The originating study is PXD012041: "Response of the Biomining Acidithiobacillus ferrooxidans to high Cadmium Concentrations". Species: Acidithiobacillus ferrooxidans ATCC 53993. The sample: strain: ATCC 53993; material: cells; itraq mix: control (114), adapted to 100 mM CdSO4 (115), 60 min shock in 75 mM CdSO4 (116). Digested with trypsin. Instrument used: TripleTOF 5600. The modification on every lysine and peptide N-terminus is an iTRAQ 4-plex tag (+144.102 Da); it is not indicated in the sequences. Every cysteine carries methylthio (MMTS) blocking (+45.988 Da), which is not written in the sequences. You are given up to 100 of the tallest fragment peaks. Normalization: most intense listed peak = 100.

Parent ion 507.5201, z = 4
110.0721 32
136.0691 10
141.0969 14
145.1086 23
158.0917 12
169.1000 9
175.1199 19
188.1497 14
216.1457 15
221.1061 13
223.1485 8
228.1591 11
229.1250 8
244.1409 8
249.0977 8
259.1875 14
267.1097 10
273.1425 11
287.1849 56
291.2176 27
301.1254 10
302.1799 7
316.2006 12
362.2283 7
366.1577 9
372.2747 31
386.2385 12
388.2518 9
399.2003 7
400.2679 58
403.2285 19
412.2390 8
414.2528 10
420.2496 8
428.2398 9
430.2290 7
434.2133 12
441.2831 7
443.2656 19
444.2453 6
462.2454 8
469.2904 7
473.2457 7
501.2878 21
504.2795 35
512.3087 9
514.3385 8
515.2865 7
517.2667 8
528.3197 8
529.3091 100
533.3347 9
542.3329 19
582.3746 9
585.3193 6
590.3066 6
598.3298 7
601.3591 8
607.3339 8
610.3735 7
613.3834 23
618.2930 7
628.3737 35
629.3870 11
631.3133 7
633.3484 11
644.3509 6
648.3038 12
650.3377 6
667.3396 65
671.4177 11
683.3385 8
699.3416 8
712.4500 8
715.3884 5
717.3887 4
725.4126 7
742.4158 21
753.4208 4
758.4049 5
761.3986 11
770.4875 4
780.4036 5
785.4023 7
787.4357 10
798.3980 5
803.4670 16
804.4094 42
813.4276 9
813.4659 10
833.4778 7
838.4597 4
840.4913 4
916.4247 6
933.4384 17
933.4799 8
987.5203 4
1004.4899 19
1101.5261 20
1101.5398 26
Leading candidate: AALEVNALPAEHYTVER (99%)
Mods: only the fixed ones
Calculated mass: 2026.0605 Da
Explained intensity: 50%
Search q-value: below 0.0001
Source protein: DNA gyrase subunit B (gyrB, A0A2W1KF35)
Protein's organism: Acidithiobacillus ferrooxidans
Neutral mass: 2026.051 Da
Residues whose order the peaks leave open: V15-E16
Peak annotations: [(529.3091, "b4+"), (667.3396, "y5+"), (400.2679, "b3+"), (287.1849, "b2+"), (804.4094, "y6+"), (504.2795, "y4+"), (628.3737, "b5+"), (110.0721, "imm. H"), (372.2747, "a3+"), (145.1086, "tag ion"), (742.4158, "b6+"), (1101.5261, "y9+"), (403.2285, "y3+"), (175.1199, "y1+"), (1004.4899, "y8+"), (933.4384, "y7+"), (216.1457, "b1+"), (259.1875, "a2+"), (188.1497, "a1+"), (158.0917, "y1-NH3+"), (267.1097, "int EH"), (813.4659, "b7+"), (249.0977, "int EH-H2O"), (610.3735, "b5-H2O+"), (916.4247, "y7-NH3+")]